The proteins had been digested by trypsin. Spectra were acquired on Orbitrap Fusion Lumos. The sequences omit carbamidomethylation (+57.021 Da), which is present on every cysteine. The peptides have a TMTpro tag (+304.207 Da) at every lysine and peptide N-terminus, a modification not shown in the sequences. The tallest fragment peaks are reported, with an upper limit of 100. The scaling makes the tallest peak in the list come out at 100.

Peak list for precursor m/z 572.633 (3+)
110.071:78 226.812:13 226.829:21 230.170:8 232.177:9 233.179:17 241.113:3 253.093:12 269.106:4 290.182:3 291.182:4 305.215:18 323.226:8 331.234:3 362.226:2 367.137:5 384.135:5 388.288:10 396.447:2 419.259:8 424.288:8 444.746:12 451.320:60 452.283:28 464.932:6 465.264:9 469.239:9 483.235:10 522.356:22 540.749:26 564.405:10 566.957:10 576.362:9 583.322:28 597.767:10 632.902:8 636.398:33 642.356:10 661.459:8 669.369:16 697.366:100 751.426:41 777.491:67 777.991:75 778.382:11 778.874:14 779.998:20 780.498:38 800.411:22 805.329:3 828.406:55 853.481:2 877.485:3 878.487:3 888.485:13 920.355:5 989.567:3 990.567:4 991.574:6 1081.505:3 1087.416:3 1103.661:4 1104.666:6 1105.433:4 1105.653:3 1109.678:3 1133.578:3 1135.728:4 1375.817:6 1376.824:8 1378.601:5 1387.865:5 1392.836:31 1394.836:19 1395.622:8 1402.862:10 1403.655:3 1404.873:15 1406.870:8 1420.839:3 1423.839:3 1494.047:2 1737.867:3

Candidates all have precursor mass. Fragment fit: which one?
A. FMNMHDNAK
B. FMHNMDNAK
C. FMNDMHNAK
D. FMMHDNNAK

Option A: FMNMHDNAK.

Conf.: secure, 99%
Ions assigned:
ion	m/z
imm H	110.071
internal MH-CO	241.113
internal HD	253.093
internal MH	269.106
tag ion	305.215
internal HDN	367.137
internal MHD	384.135
a1	424.288
y5++	444.746
y1	451.320
b1	452.283
b5++	483.235
y2	522.356
b6++	540.749
prec-NH3+++	566.957
b2	583.322
b7++	597.767
y3	636.398
a3	669.369
b3	697.366
y4	751.426
a4	800.411
b4	828.406
y5	888.485
y7	1133.578